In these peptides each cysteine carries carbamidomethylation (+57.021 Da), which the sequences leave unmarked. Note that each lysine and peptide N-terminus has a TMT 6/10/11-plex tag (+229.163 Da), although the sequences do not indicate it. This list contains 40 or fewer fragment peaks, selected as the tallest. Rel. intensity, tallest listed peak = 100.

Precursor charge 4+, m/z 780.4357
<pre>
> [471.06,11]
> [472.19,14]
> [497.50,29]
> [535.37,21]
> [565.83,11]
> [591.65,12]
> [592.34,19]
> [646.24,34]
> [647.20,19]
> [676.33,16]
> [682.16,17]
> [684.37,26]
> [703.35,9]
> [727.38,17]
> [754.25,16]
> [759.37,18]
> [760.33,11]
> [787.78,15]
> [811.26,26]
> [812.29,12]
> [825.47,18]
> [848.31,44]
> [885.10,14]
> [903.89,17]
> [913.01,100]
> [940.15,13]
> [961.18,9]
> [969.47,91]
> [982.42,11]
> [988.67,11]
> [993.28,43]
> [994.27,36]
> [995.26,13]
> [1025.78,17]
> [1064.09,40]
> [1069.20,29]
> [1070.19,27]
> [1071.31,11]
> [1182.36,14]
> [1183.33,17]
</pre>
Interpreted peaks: y5 = 646.24 | y6 = 759.37 | y8 = 993.28 | y12^2 = 848.31 | y14^2 = 969.47 | y15^2 = 1025.78 | b2 = 472.19 | b4 = 682.16 | b5 = 811.26 | b6 = 940.15 | b7 = 1069.20 | b8 = 1182.36 | b13^2 = 885.10 | y5 13C = 647.20 | y6 13C = 760.33 | b5 13C = 812.29
Shortlist:
  LEPLEEEIIEENTKPHIMLVQR - secure
Precursor error: -0.4 ppm
Matched intensity: 45%
Bond coverage: 11 of 21
Source protein: N-terminal EF-hand calcium-binding protein 1 (Necab1, Q8BG18)
Location: 235-256
Neutral mass: 3117.714 Da

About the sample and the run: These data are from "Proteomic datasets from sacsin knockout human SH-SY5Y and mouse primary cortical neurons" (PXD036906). The sample was prepared from Mus musculus. The peptides come from proteins digested with trypsin. Fragmentation used: CID. Fragments were measured at unit resolution, so match them within 0.5 m/z.